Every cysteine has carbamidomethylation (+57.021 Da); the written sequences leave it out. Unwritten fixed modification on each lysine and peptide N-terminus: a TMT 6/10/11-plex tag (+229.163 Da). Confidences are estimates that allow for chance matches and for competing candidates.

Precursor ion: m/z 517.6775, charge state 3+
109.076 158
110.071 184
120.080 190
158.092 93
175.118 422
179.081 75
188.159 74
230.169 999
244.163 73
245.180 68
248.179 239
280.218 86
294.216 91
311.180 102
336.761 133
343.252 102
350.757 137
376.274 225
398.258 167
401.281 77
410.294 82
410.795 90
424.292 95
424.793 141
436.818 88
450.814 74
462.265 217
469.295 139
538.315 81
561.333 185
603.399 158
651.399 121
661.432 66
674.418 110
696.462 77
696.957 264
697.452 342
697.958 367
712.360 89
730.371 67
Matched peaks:
376.27,y1
651.40,y3
343.25,b1
350.76,b2++
401.28,b3++
450.81,b4++
120.08,immonium F
230.17,tag ion
Leading candidate: LKTVFQK
Assignment confidence: 0.90
PTMs: only the fixed ones | Chemical formula: C65[13C]12H130N13[15N]3O16 | Theoretical neutral mass: 1550.0164 Da | Precursor mass error: -3.7 ppm | Explained intensity: 29% | Order not shown by the fragments: F5-Q6

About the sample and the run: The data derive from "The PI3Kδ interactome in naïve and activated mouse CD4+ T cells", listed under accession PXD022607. Taxonomy: Mus musculus. Experimental condition: material: CD4+ T cell blasts; extract: streptavidin affinity purification; mixed: p110δ-AviTag vs control pull-down, unstimulated vs TCR-stimulated. Protease for the digest: trypsin. Recorded with HCD fragmentation (instrument: Q Exactive Plus).